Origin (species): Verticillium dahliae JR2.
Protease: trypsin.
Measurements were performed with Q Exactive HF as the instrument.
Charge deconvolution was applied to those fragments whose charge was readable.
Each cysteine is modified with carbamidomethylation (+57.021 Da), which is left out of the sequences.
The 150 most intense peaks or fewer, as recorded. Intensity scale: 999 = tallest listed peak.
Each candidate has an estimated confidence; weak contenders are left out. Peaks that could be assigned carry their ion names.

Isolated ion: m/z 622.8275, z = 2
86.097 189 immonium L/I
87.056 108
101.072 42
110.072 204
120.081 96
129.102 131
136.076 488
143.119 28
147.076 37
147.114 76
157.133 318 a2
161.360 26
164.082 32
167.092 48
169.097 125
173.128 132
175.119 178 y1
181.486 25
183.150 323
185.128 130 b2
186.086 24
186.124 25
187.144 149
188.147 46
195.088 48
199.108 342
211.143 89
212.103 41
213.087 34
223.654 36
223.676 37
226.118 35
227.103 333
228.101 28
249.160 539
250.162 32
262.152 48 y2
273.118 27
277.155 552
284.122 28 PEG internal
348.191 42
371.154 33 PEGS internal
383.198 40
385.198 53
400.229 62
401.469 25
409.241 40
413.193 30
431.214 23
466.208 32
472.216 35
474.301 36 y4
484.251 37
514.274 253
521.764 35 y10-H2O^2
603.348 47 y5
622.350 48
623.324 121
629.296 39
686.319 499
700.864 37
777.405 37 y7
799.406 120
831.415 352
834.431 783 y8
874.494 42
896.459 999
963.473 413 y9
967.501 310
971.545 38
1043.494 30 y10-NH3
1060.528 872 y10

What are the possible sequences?
ALPEGSSEVLSR
P(correct): 0.99